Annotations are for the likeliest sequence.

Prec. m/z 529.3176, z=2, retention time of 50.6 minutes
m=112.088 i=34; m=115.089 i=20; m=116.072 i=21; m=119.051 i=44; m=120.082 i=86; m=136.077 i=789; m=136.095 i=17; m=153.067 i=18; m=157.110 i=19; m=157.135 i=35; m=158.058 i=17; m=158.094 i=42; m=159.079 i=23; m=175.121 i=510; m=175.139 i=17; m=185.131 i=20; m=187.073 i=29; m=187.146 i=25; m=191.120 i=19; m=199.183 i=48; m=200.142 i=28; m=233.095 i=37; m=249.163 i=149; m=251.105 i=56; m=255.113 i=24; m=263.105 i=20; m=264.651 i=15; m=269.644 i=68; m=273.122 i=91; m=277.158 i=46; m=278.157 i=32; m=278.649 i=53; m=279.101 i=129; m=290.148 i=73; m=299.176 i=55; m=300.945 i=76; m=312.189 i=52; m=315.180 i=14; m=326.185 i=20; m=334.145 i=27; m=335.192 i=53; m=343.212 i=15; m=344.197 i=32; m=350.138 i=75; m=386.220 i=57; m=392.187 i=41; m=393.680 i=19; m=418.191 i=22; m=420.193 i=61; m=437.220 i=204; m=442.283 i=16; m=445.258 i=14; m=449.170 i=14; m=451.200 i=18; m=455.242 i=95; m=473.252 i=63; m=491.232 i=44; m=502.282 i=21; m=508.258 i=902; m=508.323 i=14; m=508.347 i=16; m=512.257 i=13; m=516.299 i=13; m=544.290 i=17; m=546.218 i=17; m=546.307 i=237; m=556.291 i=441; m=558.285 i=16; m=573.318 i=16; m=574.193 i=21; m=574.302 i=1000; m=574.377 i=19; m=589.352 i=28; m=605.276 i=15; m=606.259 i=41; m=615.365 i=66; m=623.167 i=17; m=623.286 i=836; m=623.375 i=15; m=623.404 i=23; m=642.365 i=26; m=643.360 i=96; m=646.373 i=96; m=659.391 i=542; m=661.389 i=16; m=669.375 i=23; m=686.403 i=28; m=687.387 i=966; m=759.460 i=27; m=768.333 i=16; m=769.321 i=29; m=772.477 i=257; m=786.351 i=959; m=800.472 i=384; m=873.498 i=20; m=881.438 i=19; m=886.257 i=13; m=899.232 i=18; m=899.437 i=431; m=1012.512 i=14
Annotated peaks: 175.121 y1 +R, 343.212 y3 +PA, 442.283 y4 +V, 589.352 y5 +F, 646.373 y6 +G, 759.460 y7 +I, 873.498 y8 +N, 185.131 b2 +AL, 299.176 b3 +N, 157.110 y1-H2O, 158.094 y1-NH3, 326.185 y3-NH3, 315.180 y6-NH3++, 157.135 a2, 112.088 Imm-R-NH3, 120.082 Imm-F
Proposed peptide: ALNIGFVPAR - moderate, 80%

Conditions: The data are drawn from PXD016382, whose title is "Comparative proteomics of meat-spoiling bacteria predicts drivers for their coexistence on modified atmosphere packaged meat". The proteins had been digested by trypsin. The spectra come from Q Exactive HF-X, and fragmentation was by HCD.